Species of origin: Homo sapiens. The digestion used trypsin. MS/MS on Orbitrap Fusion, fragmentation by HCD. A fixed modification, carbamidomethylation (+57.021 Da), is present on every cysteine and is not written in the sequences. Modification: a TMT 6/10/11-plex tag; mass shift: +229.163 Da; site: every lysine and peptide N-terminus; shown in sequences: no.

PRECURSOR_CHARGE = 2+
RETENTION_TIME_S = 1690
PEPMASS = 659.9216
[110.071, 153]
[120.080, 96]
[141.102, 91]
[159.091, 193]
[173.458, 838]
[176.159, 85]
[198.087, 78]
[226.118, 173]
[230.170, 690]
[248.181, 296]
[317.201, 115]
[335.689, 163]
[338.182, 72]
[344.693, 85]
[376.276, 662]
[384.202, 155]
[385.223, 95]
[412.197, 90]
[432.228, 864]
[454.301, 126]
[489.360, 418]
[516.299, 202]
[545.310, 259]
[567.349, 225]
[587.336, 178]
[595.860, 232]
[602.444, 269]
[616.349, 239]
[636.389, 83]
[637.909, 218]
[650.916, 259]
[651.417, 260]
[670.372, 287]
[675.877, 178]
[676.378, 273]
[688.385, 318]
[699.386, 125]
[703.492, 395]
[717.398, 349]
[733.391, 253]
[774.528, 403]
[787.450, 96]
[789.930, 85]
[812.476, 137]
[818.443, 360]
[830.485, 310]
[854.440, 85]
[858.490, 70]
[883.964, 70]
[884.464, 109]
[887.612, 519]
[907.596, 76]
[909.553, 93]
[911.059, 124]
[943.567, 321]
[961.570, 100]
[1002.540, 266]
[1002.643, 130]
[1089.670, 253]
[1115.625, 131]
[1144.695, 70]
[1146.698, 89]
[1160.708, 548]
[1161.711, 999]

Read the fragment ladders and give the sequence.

A neutral mass of 1317.829 Da follows from the precursor at m/z 659.9216 with charge 2+.

With water plus a proton (19.018) as the starting point, the y ladder from the C-terminus reads:
y1 376.276: +357.258 = K(+229.16)
y2 489.360: +113.084 = L/I
y3 602.444: +113.084 = L/I
y4 703.492: +101.048 = T
y5 774.528: +71.036 = A
y6 887.612: +113.084 = L/I
y7 1002.643: +115.031 = D
From the last y ion to the whole peptide (MH+): 316.19 = S with the terminal +229.16

With a proton (1.007) as the starting point, the b ladder from the N-terminus reads:
b1 317.201: +316.194 = S with the terminal +229.16
b2 432.228: +115.027 = D
b3 545.310: +113.082 = L/I
b4 616.349: +71.039 = A
b5 717.398: +101.049 = T
b6 830.485: +113.087 = L/I
b7 943.567: +113.082 = L/I
Delta mass, final b ion to full peptide (MH+ minus water): 357.26 = K(+229.16)

Peptide match SDIATLLK; calc. mass 1317.827 Da. Note that the steps do not separate L from I.

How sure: secure, 99%
Labelled peaks: whole tag at 230.17, b1 at 317.20, y1 at 376.28, b2 at 432.23, y2 at 489.36, b3 at 545.31, y3 at 602.44, b4 at 616.35, precursor-H2O 2+ at 650.92, precursor-H2O 2+ 13C at 651.42, b5-H2O at 699.39, y4 at 703.49, b5 at 717.40, y5 at 774.53, b6-H2O at 812.48, b6 at 830.49, y6 at 887.61, b7 at 943.57, y7 at 1002.64